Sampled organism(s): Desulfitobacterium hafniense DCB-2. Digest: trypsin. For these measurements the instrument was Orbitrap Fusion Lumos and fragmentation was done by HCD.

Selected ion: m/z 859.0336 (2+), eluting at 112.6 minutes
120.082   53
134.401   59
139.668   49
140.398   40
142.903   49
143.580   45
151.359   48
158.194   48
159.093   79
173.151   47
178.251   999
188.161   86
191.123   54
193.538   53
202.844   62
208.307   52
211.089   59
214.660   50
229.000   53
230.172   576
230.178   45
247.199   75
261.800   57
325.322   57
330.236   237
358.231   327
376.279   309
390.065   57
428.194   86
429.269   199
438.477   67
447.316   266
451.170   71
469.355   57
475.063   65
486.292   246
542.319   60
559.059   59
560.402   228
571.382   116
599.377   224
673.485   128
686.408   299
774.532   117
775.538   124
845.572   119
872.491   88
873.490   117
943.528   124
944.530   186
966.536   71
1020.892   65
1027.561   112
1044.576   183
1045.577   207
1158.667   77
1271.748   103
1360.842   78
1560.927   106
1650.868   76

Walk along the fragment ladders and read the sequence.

The precursor at m/z 859.0336, charge 2+, has a neutral mass of 1716.053 Da.

y ladder as read from the C-terminus, with water plus a proton (19.018) as the base:
y1 376.279: +357.261 = K(+229.16)
y2 447.316: +71.037 = A
y3 560.402: +113.086 = L/I
y4 673.485: +113.083 = L/I
y5 774.532: +101.047 = T
y6 845.572: +71.040 = A
From the final y ion to the full peptide (MH+): 871.49 = a gap (residues unknown)

b ladder (N-terminus first), start = proton (1.007):
b1 358.231: +357.224 = Q with the terminal +229.16
b2 429.269: +71.038 = A
b3 486.292: +57.023 = G
b4 599.377: +113.085 = L/I
b5 686.408: +87.031 = S
b6 872.491: +186.083 = W
b7 943.528: +71.037 = A
b8 1044.576: +101.048 = T

Result: [+229.1629]-QAGLSWATILAK[+229.1629], 1716.034 Da (calculated). The steps do not tell L from I, so the letters chosen there are not shown by the ladders.

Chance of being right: 0.99
Labelled peaks: [(230.172, "cleaved tag"), (358.231, "b1"), (376.279, "y1"), (686.408, "b5"), (447.316, "y2"), (486.292, "b3"), (330.236, "a1"), (560.402, "y3"), (599.377, "b4"), (1045.577, "b8 isotope"), (429.269, "b2"), (1044.576, "b8"), (673.485, "y4"), (943.528, "b7"), (845.572, "y6"), (774.532, "y5"), (571.382, "a4"), (872.491, "b6"), (159.093, "imm. W")]